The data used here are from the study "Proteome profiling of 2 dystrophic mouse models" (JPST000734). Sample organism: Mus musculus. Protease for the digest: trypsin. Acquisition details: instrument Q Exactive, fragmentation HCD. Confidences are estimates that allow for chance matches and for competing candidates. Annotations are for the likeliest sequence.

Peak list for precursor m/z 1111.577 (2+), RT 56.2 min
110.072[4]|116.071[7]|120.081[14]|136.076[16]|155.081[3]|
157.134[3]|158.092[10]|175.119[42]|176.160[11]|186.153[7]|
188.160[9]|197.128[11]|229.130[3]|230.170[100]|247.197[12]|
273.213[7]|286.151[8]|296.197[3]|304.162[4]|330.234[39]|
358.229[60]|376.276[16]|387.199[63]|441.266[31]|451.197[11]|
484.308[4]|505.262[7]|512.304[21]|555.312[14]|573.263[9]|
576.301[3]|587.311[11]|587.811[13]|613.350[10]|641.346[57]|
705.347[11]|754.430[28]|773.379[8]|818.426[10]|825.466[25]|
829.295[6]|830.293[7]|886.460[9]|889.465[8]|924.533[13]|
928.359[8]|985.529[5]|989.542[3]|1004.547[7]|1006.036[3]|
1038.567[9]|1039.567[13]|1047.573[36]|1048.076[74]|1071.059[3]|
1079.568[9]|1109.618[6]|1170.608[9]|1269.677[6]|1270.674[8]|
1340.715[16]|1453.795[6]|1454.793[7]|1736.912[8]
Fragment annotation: 175.119 y1 +R | 304.162 y2 +E | 451.197 y3 +M(+15.99) | 358.229 b1 +(+229.16)-Q | 505.262 b2 +M(+15.99) | 576.301 b3 +A | 705.347 b4 +E | 818.426 b5 +I | 889.465 b6 +A | 158.092 y1-NH3 | 286.151 y2-H2O | 387.199 y3-CH4SO | 573.263 y5-CH4SO | 773.379 y7-CH4SO | 886.460 y8-CH4SO | 985.529 y9-CH4SO | 1170.608 y11-CH4SO | 1269.677 y12-CH4SO | 1340.715 y13-CH4SO | 1453.795 y14-CH4SO | 441.266 b2-CH4SO | 512.304 b3-CH4SO | 641.346 b4-CH4SO | 754.430 b5-CH4SO | 825.466 b6-CH4SO | 924.533 b7-CH4SO | 1109.618 b9-CH4SO | 330.234 a1 | 1079.568 prec-CH4SO++ | 230.170 tag ion | 1270.674 y12-CH4SO 13C | 1454.793 y14-CH4SO 13C
Assignment: (+229.16)-QM(+15.99)AEIAVNAVLTVADM(+15.99)ER
Chance of being right: 0.99
PTMs: a TMT 6/10/11-plex tag on the N-terminus, oxidation on M2 and oxidation on M16
Intensity explained: 65%
Protein match: T-complex protein 1 subunit epsilon (Cct5, P80316)
Species: Mus musculus
Observed mass: 2221.139 Da
Order not fixed by the main ion series: V7-D15